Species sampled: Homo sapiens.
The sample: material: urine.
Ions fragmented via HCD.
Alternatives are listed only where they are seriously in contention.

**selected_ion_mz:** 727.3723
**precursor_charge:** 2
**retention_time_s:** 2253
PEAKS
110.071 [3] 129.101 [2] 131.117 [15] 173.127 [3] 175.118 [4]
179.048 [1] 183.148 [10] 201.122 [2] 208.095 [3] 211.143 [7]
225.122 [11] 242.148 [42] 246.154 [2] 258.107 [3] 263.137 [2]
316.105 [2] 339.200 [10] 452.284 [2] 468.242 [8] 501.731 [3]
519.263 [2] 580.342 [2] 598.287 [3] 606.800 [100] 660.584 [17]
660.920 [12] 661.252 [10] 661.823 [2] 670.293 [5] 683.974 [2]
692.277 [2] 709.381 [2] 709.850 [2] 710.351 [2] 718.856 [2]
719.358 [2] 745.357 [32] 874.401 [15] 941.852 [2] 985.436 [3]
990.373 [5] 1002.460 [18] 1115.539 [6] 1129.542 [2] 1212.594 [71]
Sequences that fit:
  LQPLQEPESWAR, probability 99%
Mods: none
Elemental formula: C65H100N18O20
Calculated mass: 1452.7361 Da
Precursor mass error: -4.2 ppm
Share of listed intensity explained: 79%
Protein: Endothelial protein C receptor (PROCR, Q9UNN8)
Species: Homo sapiens
Measured neutral mass: 1452.730 Da
Ion assignments:
| m/z | ion |
|---|---|
| 175.118 | y1 |
| 183.148 | int PL-CO |
| 211.143 | int PL |
| 225.122 | b2-NH3 |
| 242.148 | b2 |
| 246.154 | y2 |
| 258.107 | int QE |
| 339.200 | b3 |
| 452.284 | b4 |
| 468.242 | int PLQE |
| 501.731 | y8++ |
| 519.263 | y4 |
| 580.342 | b5 |
| 598.287 | y10-NH3++ |
| 606.800 | y10++ |
| 661.823 | y11-H2O++ |
| 709.381 | b6 |
| 718.856 | precursor-NH3++ |
| 719.358 | precursor-NH3++ isotope |
| 745.357 | y6 |
| 874.401 | y7 |
| 985.436 | y8-NH3 |
| 1002.460 | y8 |
| 1115.539 | y9 |
| 1212.594 | y10 |